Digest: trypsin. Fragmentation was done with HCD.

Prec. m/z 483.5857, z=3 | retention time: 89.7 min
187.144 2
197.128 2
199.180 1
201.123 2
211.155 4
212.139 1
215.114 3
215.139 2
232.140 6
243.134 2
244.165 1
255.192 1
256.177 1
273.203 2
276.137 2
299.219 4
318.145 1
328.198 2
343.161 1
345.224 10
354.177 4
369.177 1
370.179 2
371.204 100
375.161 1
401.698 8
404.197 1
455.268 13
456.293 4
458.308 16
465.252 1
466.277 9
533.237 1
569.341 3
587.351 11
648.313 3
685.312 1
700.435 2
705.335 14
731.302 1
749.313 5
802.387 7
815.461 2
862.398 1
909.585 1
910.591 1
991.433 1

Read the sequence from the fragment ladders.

For the precursor at m/z 483.5857 in charge state 3+, the neutral mass is 1447.735 Da.

y-ion series, C-terminus onward, starting at 19.018 (water plus a proton):
y2 232.140: +213.122 = a gap that fits G + R, or N + V (order open)
y3 345.224: +113.084 = L/I
y4 458.308: +113.084 = L/I
y5 587.351: +129.043 = E
y6 700.435: +113.084 = L/I
y7 815.461: +115.026 = D
Step from the final y ion to the whole peptide (MH+): 633.28 = an unassigned stretch

Here is the b series, read from the N-terminus and starting from a proton (1.007):
b2 276.137: +275.130 = a gap that fits F + Q, or K + M(+15.99) (order open)
b3 404.197: +128.060 = Q
b4 533.237: +129.040 = E
b6 749.313: +216.076 = a gap that fits C + L/I, or D + T, or E + S (order open)
b7 862.398: +113.085 = L/I
b8 991.433: +129.035 = E

From b 533.237, y 815.461 and the neutral mass: 101.05 = T

These singly charged ions give only part of the sequence: [gap 275.130]QETDLELL[gap 213.122]. Mass does not tell L from I, so L stands for either.

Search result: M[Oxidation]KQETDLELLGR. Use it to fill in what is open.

275.130: M[Oxidation]K, 275.130 by calculation
213.122: GR, 213.123 by calculation
Total: 1447.734 Da calculated, 1447.735 Da from the precursor.

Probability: 0.99
Assignments:
- 212.14: b2-CH4SO
- 215.11: y2-NH3
- 232.14: y2
- 276.14: b2
- 328.20: y3-NH3
- 345.22: y3
- 375.16: b6²⁺
- 404.20: b3
- 458.31: y4
- 533.24: b4
- 569.34: y5-H2O
- 587.35: y5
- 685.31: b6-CH4SO
- 700.44: y6
- 731.30: b6-H2O
- 749.31: b6
- 815.46: y7
- 862.40: b7
- 991.43: b8